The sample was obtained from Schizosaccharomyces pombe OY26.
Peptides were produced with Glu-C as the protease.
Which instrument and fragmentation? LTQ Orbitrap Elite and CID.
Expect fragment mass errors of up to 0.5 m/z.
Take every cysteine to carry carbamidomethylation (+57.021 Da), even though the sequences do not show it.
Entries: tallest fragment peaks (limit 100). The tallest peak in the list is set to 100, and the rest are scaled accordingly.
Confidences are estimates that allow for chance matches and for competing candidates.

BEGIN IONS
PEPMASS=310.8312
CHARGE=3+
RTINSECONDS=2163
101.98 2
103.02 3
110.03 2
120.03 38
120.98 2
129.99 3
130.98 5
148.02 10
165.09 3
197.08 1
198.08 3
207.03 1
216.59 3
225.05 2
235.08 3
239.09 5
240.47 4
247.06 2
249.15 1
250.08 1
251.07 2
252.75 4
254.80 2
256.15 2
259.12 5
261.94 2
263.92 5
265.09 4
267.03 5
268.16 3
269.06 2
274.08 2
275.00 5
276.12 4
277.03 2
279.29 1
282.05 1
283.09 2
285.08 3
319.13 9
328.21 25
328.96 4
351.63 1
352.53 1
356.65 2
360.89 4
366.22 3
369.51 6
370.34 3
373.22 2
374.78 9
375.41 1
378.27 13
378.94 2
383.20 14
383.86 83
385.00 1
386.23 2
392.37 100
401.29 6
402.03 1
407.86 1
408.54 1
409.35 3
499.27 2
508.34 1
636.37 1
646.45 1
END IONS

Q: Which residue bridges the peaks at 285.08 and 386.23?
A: Taking the difference yields 101.15, in agreement with threonine (T), residue mass 101.05.

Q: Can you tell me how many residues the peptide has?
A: Its length is 7 residues.

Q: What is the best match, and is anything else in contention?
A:
- FQRLTHE: 99%

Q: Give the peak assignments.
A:
imm(H) 110.03
imm(F) 120.03
y1 148.02
b2-NH3 259.12
y2 285.08
y5-H2O++ 319.13
y5++ 328.21
b6-H2O++ or y6-H2O++ 383.20
y3 386.23
y6++ or b6++ 392.37

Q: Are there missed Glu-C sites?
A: None were missed.

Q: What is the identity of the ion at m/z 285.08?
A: The signal at m/z 285.08 is annotated y2: the last 2 residues (HE), charge 1+.

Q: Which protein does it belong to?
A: 26S proteasome regulatory subunit 6A (tbp1, O14126), residues 57 to 63.

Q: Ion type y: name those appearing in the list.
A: y1, y2, y3 and y5.